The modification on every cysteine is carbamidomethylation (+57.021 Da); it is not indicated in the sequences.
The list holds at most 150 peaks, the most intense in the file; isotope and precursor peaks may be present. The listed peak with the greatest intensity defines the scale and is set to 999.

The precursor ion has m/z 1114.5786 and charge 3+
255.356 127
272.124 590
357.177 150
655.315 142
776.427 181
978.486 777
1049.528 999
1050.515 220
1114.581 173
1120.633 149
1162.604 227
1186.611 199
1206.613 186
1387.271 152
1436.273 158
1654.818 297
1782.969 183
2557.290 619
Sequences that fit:
- VGDLANTIFGTEIEVKYTDLIASDISTNVSR (about even, 60%)
- none of these (about even, 40%)
Neutral mass: 3340.714 Da
Interpreted peaks: [(776.43, "y7"), (978.49, "y9"), (1049.53, "y10"), (1162.60, "y11"), (1654.82, "y15"), (272.12, "b3"), (1114.58, "p+++"), (357.18, "int GDLA")]

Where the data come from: Species of origin: Nitrososphaera viennensis EN76. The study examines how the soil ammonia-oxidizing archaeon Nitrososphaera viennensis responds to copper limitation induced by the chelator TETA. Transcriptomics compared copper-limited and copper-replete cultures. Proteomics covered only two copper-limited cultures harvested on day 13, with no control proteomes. Experimental condition: strain: EN76; material: cells; treatment: copper limitation (TETA chelator); time: 13 days; extract: TRIzol protein extract. The proteins were cleaved with trypsin. Data were collected on Q Exactive Plus. Fragment m/z values are singly charged equivalents where a charge could be assigned, and as recorded otherwise.